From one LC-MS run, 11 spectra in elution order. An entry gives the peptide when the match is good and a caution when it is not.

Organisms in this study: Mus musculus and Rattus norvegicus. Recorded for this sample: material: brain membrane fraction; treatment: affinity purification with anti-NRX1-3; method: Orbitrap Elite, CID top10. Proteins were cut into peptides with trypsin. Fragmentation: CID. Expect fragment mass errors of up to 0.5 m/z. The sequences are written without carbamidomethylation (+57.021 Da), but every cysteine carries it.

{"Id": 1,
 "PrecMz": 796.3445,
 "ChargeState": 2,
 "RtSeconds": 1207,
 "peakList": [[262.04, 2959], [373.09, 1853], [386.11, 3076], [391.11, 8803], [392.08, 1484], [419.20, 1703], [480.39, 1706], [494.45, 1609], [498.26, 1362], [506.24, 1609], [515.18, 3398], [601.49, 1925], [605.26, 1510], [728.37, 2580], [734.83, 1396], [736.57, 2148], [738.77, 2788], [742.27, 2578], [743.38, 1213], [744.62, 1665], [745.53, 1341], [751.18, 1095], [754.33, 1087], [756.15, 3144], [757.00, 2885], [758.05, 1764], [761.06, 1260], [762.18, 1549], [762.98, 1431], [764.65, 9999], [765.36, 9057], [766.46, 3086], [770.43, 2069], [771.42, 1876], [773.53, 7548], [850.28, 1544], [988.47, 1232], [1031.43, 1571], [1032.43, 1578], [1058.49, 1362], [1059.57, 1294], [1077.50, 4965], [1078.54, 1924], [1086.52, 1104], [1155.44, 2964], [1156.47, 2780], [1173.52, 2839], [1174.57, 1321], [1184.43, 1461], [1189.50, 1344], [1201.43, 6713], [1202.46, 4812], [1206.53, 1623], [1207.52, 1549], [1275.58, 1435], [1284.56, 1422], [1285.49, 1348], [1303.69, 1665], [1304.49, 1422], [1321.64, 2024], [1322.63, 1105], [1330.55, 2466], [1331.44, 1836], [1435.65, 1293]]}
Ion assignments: 262.04 [y2], 373.09 [y3-18], 386.11 [b3], 391.11 [y3], 392.08 [y3 iso1], 506.24 [y4], 515.18 [b4], 605.26 [y5], 742.27 [y6], 743.38 [y6 iso1], 850.28 [b7], 1077.50 [y9], 1078.54 [y9 iso1], 1086.52 [b9], 1184.43 [b10-17], 1201.43 [b10], 1202.46 [b10 iso1], 1206.53 [y10], 1207.52 [y10 iso1], 1330.55 [b11], 1331.44 [b11 iso1]
Peptide: NRDEGS[+27.9949]YHVDESR
How sure: 85%
Competing matches: none found
Observed mass: 1590.674 Da

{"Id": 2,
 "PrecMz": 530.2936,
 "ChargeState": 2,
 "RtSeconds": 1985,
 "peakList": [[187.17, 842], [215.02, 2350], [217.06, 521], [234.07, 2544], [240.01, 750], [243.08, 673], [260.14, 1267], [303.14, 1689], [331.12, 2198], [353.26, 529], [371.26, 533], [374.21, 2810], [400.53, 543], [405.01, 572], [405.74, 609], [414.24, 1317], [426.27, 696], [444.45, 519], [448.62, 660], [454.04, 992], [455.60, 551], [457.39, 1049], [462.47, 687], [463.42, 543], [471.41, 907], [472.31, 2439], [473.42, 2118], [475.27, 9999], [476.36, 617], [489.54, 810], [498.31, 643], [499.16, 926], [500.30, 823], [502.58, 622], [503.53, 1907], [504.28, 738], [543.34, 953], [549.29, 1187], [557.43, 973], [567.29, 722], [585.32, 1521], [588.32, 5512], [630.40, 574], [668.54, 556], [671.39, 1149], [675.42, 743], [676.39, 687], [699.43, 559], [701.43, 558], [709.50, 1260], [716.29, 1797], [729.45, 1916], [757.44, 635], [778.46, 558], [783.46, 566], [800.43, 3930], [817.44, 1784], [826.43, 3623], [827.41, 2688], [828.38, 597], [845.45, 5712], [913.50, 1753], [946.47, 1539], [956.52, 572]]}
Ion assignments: 187.17 [a2], 215.02 [b2], 303.14 [y3], 374.21 [y4], 472.31 [b4], 475.27 [y5], 476.36 [y5 iso1], 567.29 [b5-18], 585.32 [b5], 588.32 [y6], 699.43 [y7-17], 716.29 [y7], 757.44 [b7], 845.45 [y8], 946.47 [y9]
Peptide: ITT[+27.9949]QITAGAR
How sure: 75%
Competing matches: IT[+27.9949]TQITAGAR (confidence 10%)
Observed mass: 1058.573 Da

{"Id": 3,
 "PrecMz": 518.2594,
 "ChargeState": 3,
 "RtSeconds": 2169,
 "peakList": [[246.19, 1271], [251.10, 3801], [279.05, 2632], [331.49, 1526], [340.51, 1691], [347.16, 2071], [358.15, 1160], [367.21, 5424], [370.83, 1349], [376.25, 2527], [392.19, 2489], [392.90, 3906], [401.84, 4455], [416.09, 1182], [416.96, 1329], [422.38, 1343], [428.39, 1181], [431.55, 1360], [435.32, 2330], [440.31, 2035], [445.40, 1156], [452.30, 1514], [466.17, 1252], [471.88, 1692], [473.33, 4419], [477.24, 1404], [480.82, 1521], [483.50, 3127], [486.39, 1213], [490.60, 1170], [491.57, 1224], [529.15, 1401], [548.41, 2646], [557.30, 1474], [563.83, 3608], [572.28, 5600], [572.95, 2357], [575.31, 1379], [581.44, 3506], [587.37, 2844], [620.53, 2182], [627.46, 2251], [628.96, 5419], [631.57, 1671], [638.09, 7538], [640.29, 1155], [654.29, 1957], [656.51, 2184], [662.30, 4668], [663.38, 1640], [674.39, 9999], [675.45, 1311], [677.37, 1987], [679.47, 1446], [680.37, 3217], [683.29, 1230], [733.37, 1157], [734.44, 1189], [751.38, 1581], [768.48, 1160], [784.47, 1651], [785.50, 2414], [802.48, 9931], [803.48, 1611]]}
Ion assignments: 246.19 [y2], 251.10 [a2], 279.05 [b2], 367.21 [b7-18(2+)], 376.25 [b7(2+)], 392.19 [b3], 401.84 [y8(2+)], 440.31 [b8(2+)], 473.33 [y5], 480.82 [y10(2+)], 575.31 [b5-18], 581.44 [y12(2+)], 587.37 [y6], 638.09 [y13(2+)], 654.29 [b13(2+)], 662.30 [b6-18], 663.38 [b6-18 iso1], 674.39 [y7], 675.45 [y7 iso1], 680.37 [b6], 733.37 [b7-18], 751.38 [b7], 802.48 [y8], 803.48 [y8 iso1]
Peptide: N[+0.9840]YISNSAQSNGAVVK
How sure: 90%
Competing matches: none found
Observed mass: 1551.756 Da

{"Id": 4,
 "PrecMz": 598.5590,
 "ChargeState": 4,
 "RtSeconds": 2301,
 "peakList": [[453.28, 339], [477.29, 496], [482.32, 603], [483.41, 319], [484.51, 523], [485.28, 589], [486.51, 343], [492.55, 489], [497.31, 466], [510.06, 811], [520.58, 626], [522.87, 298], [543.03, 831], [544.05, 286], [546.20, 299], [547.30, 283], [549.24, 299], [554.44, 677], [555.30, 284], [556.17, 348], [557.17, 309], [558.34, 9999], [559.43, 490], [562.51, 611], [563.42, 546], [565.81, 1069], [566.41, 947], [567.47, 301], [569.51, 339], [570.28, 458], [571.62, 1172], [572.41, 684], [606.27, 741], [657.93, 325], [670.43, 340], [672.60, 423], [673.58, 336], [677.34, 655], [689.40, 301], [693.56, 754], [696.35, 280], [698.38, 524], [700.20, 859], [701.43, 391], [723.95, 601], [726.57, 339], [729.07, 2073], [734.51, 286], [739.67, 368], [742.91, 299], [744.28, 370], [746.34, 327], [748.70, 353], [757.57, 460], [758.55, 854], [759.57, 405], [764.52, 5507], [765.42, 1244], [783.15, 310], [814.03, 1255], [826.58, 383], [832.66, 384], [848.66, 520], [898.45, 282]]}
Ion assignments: 477.29 [y5], 510.06 [b15(3+)], 543.03 [b16(3+)], 606.27 [y6], 677.34 [y7], 729.07 [b14(2+)], 764.52 [y8 or b15(2+)], 814.03 [b16(2+)]
Peptide: RHSDVALPHTEAAAAVSAETTAGK isolated at M+1
How sure: 99%
Competing matches: none found
Observed mass: 2390.207 Da (M+1 peak)

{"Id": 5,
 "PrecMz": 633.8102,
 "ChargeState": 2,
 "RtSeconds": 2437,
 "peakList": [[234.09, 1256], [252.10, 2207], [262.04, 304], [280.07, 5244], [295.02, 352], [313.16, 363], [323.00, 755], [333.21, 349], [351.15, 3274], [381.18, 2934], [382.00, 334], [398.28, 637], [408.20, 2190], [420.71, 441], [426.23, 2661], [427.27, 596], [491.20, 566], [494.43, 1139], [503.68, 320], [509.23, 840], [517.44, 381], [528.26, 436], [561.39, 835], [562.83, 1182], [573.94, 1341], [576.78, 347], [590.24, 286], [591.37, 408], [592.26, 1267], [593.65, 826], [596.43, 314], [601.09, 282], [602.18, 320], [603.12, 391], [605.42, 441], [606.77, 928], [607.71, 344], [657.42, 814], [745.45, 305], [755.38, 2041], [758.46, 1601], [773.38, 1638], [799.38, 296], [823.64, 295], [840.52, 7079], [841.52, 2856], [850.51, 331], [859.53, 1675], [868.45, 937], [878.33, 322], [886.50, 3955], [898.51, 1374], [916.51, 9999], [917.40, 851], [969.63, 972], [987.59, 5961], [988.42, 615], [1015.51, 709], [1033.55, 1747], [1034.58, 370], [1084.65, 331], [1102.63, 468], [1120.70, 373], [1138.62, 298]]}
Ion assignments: 234.09 [y2], 252.10 [a3], 280.07 [b3], 333.21 [b4-18], 351.15 [b4], 381.18 [y3], 382.00 [y3 iso1], 408.20 [b5], 491.20 [b6-18], 494.43 [y4 or y9(2+)], 509.23 [b6], 562.83 [y10(2+)], 591.37 [y11(2+)], 592.26 [b7-18], 657.42 [y5], 745.45 [a8], 755.38 [b8-18], 758.46 [y6], 773.38 [b8], 859.53 [y7], 868.45 [b9-18], 886.50 [b9], 898.51 [y8-18], 916.51 [y8], 917.40 [y8 iso1], 969.63 [y9-18], 987.59 [y9], 988.42 [y9 iso1], 1015.51 [b10-18], 1033.55 [b10], 1034.58 [b10 iso1], 1102.63 [b11-18], 1120.70 [b11]
Peptide: [+27.9949]-GGHAGTTYIFSK
How sure: 90%
Competing matches: none found
Observed mass: 1265.606 Da

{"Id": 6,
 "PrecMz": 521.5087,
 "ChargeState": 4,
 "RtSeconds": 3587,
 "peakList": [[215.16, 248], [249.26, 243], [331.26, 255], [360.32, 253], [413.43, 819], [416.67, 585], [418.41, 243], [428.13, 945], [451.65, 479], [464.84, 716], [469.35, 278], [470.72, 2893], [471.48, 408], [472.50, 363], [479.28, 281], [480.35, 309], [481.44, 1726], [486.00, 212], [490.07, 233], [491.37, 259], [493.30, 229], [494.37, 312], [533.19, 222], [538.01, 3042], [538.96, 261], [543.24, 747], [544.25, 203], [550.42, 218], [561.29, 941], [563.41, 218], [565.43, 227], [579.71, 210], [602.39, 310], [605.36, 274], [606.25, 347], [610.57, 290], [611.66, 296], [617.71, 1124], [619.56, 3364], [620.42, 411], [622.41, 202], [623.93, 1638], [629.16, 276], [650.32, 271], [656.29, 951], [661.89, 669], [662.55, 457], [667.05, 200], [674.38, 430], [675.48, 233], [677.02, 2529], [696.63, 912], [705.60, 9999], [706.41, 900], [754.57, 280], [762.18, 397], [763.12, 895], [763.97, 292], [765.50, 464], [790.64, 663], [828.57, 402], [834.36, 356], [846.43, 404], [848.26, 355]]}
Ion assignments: 215.16 [b2], 413.43 [y10(3+)], 469.35 [y4], 470.72 [y12(3+)], 481.44 [y8(2+)], 538.01 [y9(2+)], 561.29 [b6], 619.56 [y10(2+)], 623.93 [y17(3+)], 656.29 [b7-18 or y18-18(3+)], 674.38 [b7], 675.48 [b7 iso1], 677.02 [y11(2+)], 696.63 [y12-18(2+)], 705.60 [y12(2+)], 846.43 [b9]
Peptide: VDSSS[+27.9949]GLGDYLELHIHQGK
How sure: 45%
Competing matches: [+27.9949]-VDSSSGLGDYLELHIHQGK (confidence 20%); VDS[+27.9949]SSGLGDYLELHIHQGK (confidence 10%); VDSS[+27.9949]SGLGDYLELHIHQGK (confidence 10%)
Observed mass: 2082.006 Da

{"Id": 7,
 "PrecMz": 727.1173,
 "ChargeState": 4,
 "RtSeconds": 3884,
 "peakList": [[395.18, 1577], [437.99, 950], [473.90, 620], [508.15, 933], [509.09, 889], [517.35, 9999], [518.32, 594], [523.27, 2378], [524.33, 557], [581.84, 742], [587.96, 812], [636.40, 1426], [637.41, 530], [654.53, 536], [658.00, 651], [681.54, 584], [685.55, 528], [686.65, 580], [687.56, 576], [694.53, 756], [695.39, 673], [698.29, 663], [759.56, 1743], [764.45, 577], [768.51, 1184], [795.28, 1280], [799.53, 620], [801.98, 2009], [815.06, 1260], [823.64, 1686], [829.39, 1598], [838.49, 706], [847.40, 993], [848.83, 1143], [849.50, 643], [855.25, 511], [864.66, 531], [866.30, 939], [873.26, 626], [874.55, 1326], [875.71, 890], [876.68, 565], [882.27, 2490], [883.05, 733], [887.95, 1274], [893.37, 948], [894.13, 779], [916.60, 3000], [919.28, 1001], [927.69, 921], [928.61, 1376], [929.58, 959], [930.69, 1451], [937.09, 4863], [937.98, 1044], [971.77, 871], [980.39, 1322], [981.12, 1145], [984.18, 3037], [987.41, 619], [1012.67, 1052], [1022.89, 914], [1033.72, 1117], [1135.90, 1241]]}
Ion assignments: 395.18 [y3], 517.35 [y9(2+)], 523.27 [y4], 524.33 [y4 iso1], 581.84 [y10(2+)], 636.40 [y5], 637.41 [y5 iso1], 759.56 [y13(2+) or b13(2+)], 764.45 [y6], 823.64 [y14(2+)], 829.39 [b8-18], 847.40 [b8], 887.95 [y23(3+)], 916.60 [y15(2+)], 937.09 [b16(2+)], 980.39 [y16(2+)], 1033.72 [y9], 1135.90 [b20(2+)]
Peptide: MLSSTTILVQWKEPEEPN[+0.9840]GQIQGYR
How sure: 90%
Competing matches: none found
Observed mass: 2904.440 Da

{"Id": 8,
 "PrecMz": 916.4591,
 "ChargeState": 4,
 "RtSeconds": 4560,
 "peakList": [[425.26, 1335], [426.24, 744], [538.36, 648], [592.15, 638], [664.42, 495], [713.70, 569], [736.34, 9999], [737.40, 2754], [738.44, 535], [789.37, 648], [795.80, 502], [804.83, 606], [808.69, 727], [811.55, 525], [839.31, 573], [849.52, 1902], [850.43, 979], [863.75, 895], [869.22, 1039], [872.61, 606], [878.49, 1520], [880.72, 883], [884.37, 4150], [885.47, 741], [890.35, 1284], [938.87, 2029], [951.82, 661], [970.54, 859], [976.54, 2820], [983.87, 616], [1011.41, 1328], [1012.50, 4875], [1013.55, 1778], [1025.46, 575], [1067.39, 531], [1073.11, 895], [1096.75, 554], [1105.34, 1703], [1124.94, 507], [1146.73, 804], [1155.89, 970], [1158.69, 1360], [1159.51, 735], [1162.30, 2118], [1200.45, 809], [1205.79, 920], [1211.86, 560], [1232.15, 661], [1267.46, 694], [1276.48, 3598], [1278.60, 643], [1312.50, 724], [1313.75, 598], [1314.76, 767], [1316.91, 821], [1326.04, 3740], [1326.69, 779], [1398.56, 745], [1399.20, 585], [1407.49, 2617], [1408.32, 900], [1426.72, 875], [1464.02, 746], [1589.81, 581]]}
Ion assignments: 425.26 [y7(2+)], 736.34 [y6], 737.40 [y6 iso1], 789.37 [b7], 849.52 [y7], 850.43 [y7 iso1], 890.35 [b8], 951.82 [b18(2+)], 970.54 [b9-17], 1012.50 [y8], 1013.55 [y8 iso1], 1155.89 [b22(2+)], 1276.48 [b24(2+)], 1326.04 [b25(2+)], 1407.49 [b26(2+)]
Peptide: SDRIDAMTPTLGSSNN[+0.9840]QLSSSFLQVYIPDYSVR
How sure: 25%
Competing matches: SDRIDAMTPTLGSSN[+0.9840]NQLSSSFLQVYIPDYSVR (confidence 25%); SDRIDAMTPTLGSSNNQLSSSFLQVYIPDYSVR isolated at M+1 (confidence 25%); SDRIDAMTPTLGSSNNQ[+0.9840]LSSSFLQVYIPDYSVR (confidence 5%)
Observed mass: 3661.807 Da

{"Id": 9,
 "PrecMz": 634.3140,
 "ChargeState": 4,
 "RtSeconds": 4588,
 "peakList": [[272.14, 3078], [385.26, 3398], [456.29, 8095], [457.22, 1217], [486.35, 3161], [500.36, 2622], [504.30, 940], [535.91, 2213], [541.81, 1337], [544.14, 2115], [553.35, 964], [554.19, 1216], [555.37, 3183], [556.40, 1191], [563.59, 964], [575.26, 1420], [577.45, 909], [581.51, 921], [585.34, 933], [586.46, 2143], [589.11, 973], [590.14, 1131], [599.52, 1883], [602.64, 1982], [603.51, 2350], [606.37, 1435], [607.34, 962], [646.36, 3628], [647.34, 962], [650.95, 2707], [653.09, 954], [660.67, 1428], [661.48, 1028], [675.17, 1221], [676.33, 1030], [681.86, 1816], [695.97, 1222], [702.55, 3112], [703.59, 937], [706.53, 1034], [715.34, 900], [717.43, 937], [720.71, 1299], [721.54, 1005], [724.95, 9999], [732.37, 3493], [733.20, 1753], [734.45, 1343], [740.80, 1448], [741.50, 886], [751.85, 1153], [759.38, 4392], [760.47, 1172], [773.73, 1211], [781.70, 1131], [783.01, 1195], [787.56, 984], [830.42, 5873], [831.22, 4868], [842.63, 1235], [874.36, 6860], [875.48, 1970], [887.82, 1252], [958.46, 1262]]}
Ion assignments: 272.14 [y2], 385.26 [y3], 456.29 [y4], 457.22 [y4 iso1], 555.37 [y5], 556.40 [y5 iso1], 575.26 [b5], 577.45 [b11-18(2+)], 586.46 [b11(2+)], 646.36 [b6], 647.34 [b6 iso1], 681.86 [y12(2+)], 702.55 [y6], 703.59 [y6 iso1], 732.37 [y13(2+)], 759.38 [b7], 760.47 [b7 iso1], 830.42 [y15(2+)], 874.36 [b8], 875.48 [b8 iso1]
Peptide: CEDVAALDPVTFESPEAFVALPR isolated at M+1
How sure: 99%
Competing matches: none found
Observed mass: 2533.227 Da (M+1 peak)

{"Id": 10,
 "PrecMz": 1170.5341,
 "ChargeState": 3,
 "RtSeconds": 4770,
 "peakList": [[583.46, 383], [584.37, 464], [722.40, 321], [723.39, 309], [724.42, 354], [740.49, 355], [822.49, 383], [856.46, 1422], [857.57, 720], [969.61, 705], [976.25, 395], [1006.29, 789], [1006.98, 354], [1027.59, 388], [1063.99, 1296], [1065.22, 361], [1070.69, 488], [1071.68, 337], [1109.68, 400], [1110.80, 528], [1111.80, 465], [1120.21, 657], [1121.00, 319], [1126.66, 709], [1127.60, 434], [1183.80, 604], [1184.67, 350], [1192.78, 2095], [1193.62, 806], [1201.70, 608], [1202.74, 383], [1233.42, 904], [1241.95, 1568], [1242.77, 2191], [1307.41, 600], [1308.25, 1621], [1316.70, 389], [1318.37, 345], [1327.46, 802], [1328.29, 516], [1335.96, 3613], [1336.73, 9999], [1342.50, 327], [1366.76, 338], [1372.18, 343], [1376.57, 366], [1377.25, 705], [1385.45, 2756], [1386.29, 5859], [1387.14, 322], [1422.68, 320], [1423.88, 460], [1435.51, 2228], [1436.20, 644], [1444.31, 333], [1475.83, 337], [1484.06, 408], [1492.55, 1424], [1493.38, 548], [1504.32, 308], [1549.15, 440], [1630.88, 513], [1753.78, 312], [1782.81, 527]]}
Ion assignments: 583.46 [y5], 722.40 [b6-18], 740.49 [b6], 822.49 [b7-17], 856.46 [y8], 857.57 [y8 iso1], 969.61 [y9], 1027.59 [b9], 1063.99 [y19(2+)], 1070.69 [y10], 1071.68 [y10 iso1], 1109.68 [b10-17], 1126.66 [b10], 1127.60 [b10 iso1], 1192.78 [y22(2+)], 1201.70 [y11], 1202.74 [y11 iso1], 1233.42 [y23-18(2+)], 1241.95 [y23(2+)], 1316.70 [y12], 1327.46 [b24(2+) or y25-18(2+)], 1335.96 [y25(2+)], 1366.76 [b13-17], 1385.45 [y26(2+)], 1435.51 [y27(2+)], 1492.55 [y28(2+)]
Peptide: YSYLNVVGMVGSIDN[+0.9840]DFCGTDMTIGTDSALHR
How sure: 50%
Competing matches: none found
Observed mass: 3508.580 Da

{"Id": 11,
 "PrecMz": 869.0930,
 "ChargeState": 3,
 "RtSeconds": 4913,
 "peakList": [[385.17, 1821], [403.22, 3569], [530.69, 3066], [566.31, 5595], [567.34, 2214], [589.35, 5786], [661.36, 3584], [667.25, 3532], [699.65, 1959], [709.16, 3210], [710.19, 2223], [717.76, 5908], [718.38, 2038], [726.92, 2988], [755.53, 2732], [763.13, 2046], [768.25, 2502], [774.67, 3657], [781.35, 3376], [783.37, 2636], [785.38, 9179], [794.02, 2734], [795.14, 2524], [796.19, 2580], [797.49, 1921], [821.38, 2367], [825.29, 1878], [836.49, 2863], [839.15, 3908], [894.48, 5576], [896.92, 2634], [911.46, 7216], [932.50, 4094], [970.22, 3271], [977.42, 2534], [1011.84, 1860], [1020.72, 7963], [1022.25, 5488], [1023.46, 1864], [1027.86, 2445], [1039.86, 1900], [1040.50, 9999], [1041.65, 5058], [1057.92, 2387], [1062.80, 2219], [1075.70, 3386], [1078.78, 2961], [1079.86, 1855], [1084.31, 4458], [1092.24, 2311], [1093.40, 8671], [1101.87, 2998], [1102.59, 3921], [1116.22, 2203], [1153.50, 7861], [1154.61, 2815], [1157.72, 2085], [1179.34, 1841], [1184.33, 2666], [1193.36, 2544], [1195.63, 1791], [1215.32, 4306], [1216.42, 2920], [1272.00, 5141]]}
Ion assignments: 403.22 [y3], 566.31 [y4], 567.34 [y4 iso1], 667.25 [y5], 726.92 [b14(2+)], 755.53 [y13(2+)], 781.35 [b7], 783.37 [b15(2+)], 894.48 [b8], 911.46 [y7], 970.22 [b18(2+)], 977.42 [b9-18], 1020.72 [b19(2+)], 1040.50 [y8], 1041.65 [y8 iso1], 1153.50 [y9], 1154.61 [y9 iso1], 1157.72 [b21-18(2+)], 1195.63 [b11]
Peptide: HNVDDSLLTTVGSLLEDETYT[+27.9949]VR
How sure: 85%
Competing matches: none found
Observed mass: 2604.257 Da